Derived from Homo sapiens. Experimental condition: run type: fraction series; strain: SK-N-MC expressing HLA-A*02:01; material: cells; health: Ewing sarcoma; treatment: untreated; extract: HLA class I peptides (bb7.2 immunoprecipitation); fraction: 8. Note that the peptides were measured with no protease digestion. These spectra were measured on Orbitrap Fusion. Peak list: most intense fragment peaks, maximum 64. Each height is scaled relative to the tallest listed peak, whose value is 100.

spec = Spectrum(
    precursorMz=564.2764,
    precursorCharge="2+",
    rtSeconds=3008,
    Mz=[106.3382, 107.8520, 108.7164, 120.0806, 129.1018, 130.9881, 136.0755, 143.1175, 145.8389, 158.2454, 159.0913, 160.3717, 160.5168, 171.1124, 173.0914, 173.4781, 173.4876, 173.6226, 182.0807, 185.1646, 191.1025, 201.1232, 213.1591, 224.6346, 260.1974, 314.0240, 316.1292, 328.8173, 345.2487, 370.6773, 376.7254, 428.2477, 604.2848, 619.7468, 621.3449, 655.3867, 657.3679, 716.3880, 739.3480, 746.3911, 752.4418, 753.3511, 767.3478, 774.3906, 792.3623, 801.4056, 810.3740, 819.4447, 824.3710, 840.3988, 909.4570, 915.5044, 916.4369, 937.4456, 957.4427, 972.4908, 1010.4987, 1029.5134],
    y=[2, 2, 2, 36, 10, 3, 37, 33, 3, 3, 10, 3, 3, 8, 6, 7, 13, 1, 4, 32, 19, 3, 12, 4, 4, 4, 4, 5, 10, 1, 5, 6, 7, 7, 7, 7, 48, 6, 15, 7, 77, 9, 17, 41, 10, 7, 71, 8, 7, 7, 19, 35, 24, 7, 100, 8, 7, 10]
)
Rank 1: GLFGGRGEYTA
Posterior probability: 0.99
Alternative assignments: none
Modifications: none
Mass error: -2.2 ppm
Backbone bonds with an ion: 5 of 10
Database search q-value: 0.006
Protein: E3 ubiquitin-protein ligase MYCBP2 (MYCBP2, O75592)
Residues: 1268-1278
Observed mass: 1126.538 Da
Order not fixed by the main ion series: G1-L2, G5-E8, T10-A11
Assigned peaks:
m/z 120.0806: F immonium
m/z 136.0755: Y immonium
m/z 143.1175: a2
m/z 171.1124: b2
m/z 173.0914: y2-H2O
m/z 191.1025: y2
m/z 746.3911: a8
m/z 753.3511: y7
m/z 774.3906: b8
m/z 792.3623: y8-H2O
m/z 810.3740: y8
m/z 909.4570: a9
m/z 937.4456: b9
m/z 957.4427: y9